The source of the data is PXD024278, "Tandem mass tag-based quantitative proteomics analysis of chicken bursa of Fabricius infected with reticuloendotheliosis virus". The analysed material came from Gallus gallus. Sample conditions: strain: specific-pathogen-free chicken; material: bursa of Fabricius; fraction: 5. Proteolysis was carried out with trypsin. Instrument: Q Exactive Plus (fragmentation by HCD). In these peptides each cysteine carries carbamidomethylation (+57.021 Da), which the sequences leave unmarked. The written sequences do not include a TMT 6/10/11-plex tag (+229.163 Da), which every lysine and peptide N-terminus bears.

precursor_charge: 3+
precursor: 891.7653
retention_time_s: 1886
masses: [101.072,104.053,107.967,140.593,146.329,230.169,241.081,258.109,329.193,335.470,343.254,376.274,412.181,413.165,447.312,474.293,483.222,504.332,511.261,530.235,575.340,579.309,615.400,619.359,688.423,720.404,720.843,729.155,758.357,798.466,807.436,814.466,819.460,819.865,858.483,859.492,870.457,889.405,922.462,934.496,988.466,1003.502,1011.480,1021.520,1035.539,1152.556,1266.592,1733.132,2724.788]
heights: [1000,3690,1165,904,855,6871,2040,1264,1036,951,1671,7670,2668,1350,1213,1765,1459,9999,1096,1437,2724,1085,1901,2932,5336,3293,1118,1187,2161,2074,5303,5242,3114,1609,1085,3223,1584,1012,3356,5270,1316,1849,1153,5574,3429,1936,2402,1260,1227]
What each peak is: 376.274 = y1 +K; 447.312 = y2 +A; 504.332 = y3 +G; 619.359 = y4 +D; 720.404 = y5 +T; 807.436 = y6 +S; 922.462 = y7 +D; 1035.539 = y8 +L; 343.254 = b1 +L; 474.293 = b2 +M; 575.340 = b3 +T; 688.423 = b4 +I; 819.460 = b5 +M; 934.496 = b6 +D; 1021.520 = b7 +S; 1152.556 = b8 +M; 1266.592 = b9 +N; 1003.502 = b7-H2O; 258.109 = int QE; 101.072 = immonium Q; 104.053 = immonium M; 230.169 = whole tag
Putative IDs:
#1 LMTIMDSMNDQELDSTDGAK, 0.99
Modified residues: only the fixed ones | Chemical formula: C104[13C]8H187N25[15N]2O41S3 | Protein's organism: Gallus gallus | Stretches of unproven order: D10-E12